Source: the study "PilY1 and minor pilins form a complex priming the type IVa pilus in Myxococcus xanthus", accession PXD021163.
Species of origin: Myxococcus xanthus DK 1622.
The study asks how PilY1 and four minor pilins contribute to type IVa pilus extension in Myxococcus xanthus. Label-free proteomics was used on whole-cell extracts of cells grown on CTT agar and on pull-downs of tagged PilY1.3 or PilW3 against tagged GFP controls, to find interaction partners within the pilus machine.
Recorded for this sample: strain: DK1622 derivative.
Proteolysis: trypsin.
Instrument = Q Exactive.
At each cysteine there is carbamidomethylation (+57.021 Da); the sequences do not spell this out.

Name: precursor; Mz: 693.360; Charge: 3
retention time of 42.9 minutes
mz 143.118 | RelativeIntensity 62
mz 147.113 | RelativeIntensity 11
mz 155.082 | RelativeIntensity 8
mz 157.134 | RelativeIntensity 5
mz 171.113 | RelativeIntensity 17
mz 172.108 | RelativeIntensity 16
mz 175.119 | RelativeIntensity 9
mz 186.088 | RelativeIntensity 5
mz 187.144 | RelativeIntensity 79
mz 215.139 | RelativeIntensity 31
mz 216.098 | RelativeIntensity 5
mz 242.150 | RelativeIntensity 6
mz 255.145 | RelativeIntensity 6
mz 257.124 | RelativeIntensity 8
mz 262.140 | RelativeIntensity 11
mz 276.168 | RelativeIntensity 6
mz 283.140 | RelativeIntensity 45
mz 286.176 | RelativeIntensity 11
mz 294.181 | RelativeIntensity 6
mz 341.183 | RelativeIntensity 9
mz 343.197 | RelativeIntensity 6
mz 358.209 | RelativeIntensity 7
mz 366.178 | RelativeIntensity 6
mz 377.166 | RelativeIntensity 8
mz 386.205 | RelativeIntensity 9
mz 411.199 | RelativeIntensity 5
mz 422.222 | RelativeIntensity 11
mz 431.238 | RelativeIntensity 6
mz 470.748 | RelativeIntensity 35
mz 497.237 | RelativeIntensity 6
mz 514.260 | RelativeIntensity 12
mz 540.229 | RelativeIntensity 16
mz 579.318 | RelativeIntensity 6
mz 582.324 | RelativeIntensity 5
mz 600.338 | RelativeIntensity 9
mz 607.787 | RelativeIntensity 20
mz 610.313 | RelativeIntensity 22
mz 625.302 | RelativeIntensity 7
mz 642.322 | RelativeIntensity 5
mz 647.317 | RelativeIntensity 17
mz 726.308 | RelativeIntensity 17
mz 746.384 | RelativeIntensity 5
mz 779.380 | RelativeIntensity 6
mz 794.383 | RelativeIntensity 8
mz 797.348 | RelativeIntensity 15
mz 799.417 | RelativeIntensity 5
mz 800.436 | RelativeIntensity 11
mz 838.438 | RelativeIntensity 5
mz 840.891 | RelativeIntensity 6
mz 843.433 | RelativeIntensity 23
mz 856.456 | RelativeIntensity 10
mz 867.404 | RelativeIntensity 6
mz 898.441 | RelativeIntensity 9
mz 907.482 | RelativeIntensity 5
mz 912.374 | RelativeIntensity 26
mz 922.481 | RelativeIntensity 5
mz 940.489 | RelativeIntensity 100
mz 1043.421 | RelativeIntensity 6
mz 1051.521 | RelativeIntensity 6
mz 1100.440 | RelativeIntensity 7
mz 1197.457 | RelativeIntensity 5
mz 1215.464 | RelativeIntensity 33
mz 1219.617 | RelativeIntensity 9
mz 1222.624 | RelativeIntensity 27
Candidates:
- TLQSGLQQPGQPPVSEHFK (confidence 0.99)
Explained intensity: 61%; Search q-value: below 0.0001; Protein match: MutS domain protein (MXAN_5134, Q1D235); Residues: 331-349; Species: Myxococcus xanthus; Precursor neutral mass: 2077.058 Da; Residues whose order the peaks leave open: T1-L2, S4-L6, P9-Q11, S15-E16
Interpreted peaks: 143.12 -> int GL-CO, 147.11 -> y1, 155.08 -> int PG, 171.11 -> int GL, 186.09 -> int GQ, 187.14 -> a2, 215.14 -> b2, 216.10 -> int QS, 242.15 -> int LQ, 257.12 -> int QQ, 283.14 -> int QPG, 294.18 -> y2, 343.20 -> b3, 386.21 -> int LQSG, 411.20 -> int QQPG, 422.22 -> y7++, 431.24 -> y3, 470.75 -> y8++, 582.32 -> b6-H2O, 600.34 -> b6, 647.32 -> y5, 746.38 -> y6, 838.44 -> b8-H2O, 843.43 -> y7, 856.46 -> b8, 922.48 -> y8-H2O, 940.49 -> y8, 1051.52 -> y9-NH3, 1222.62 -> y11